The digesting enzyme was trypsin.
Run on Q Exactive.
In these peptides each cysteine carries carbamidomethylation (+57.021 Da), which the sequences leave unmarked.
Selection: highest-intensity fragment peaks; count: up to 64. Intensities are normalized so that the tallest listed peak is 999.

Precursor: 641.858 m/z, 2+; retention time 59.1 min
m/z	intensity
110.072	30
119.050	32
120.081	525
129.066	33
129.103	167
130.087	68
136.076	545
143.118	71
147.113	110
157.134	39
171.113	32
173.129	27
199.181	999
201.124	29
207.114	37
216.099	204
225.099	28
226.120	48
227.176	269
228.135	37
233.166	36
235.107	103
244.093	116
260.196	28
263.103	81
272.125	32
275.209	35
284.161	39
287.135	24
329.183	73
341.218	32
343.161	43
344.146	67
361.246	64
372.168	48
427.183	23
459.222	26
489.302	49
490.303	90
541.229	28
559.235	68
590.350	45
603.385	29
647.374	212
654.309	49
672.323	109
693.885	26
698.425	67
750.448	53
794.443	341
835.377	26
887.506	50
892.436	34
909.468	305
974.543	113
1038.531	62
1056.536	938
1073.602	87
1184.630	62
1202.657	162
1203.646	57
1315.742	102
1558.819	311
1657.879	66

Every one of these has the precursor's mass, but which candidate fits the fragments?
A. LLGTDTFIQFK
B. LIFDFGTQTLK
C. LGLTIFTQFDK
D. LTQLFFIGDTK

B = LIFDFGTQTLK.

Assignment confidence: very high
Assigned peaks: 147.113 (y(1)), 260.196 (y(2)), 361.246 (y(3)), 489.302 (y(4)), 590.350 (y(5)), 647.374 (y(6)), 794.443 (y(7)), 909.468 (y(8)), 1056.536 (y(9)), 227.176 (b(2)), 129.103 (y(1)-H2O), 130.087 (y(1)-NH3), 892.436 (y(8)-NH3), 1038.531 (y(9)-H2O), 199.181 (a(2)), 235.107 (int FD-CO), 263.103 (int FD), 287.135 (int GTQ), 120.081 (immonium F)
Another precursor seems to contribute: TNIDDIYAVGDAIEVSHFITNKK (4+), giving 216.099 (b(2)), 275.209 (y(2)), 329.183 (b(3)), 559.235 (b(5)), 603.385 (y(5)), 672.323 (b(6)), 750.448 (y(6)), 887.506 (y(7)), 974.543 (y(8)), 1202.657 (y(10)), 1315.742 (y(11)), 1558.819 (y(14))